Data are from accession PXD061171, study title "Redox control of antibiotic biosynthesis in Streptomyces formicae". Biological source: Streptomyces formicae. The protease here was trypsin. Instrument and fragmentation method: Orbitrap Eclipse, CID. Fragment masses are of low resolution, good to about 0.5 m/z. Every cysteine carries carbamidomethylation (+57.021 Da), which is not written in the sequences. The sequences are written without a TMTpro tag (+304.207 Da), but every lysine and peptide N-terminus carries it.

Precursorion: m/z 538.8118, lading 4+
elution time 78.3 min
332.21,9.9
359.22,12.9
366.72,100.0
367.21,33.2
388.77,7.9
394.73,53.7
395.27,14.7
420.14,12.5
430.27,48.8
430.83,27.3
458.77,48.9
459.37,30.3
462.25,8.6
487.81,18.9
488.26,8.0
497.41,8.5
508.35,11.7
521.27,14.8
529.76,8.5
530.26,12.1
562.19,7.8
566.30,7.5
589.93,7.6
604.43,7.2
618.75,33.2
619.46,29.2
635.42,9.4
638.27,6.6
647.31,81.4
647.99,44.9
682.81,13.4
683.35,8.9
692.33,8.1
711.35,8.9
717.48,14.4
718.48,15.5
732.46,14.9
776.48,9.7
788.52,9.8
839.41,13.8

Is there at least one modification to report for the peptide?
No reportable modification.

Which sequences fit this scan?
VTVIAAGFDGGQPPSK
Est. probability: 99%

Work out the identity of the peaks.
| m/z | ion |
|---|---|
| 366.72 | y4++ |
| 487.81 | y7++ |
| 521.27 | y2-NH3+ |
| 589.93 | b9++ |
| 604.43 | b3+ |
| 618.75 | y9++ or b10++ |
| 635.42 | y3+ |
| 647.31 | y10++ or b11++ |
| 682.81 | y11++ |
| 711.35 | b12++ |
| 717.48 | b4+ |
| 718.48 | y12++ |
| 732.46 | y4+ |
| 788.52 | b5+ |

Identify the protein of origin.
Cell division protein FtsZ (ftsZ, A0A291Q5K3), residues 305 to 320.

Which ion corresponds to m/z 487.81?
The peak at m/z 487.81 is assigned to y7++, which represents the last 7 residues (GGQPPSK), charge 2+.